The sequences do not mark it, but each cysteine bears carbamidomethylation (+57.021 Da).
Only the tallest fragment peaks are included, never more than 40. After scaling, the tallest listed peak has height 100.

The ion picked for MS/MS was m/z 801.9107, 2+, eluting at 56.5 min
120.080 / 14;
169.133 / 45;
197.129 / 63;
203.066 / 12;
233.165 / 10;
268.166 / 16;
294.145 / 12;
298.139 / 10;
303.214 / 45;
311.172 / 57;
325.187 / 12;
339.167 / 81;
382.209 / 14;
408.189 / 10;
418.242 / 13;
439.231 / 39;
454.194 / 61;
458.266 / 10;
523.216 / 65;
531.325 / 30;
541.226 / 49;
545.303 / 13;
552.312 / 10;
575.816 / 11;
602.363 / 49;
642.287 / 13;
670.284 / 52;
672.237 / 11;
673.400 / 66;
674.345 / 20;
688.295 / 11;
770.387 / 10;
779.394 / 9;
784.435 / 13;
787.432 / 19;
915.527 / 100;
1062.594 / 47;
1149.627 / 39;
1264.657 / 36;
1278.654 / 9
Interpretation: [Glu->pyro-Glu]-ENIDSFIEAALDRK, probability 0.75
Peak assignments:
120.080,F immonium
203.066,internal DS
303.214,y2
311.172,a3
339.167,b3
418.242,y3
454.194,b4
458.266,y8++
523.216,b5-H2O
531.325,y4
541.226,b5
602.363,y5
670.284,b6-H2O
673.400,y6
688.295,b6
784.435,y7-H2O
915.527,y8
1062.594,y9
1149.627,y10
1264.657,y11

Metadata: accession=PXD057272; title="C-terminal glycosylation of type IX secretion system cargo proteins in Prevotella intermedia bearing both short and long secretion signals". Material from Prevotella intermedia ATCC 25611 = DSM 20706 was analysed. Sample details: strain: ATCC 25611; medium: brain-heart infusion and tryptic soy broth with hemin, vitamin K and cysteine; time: 24 h growth. Protease for the digest: trypsin. Data were collected on Orbitrap Fusion Lumos.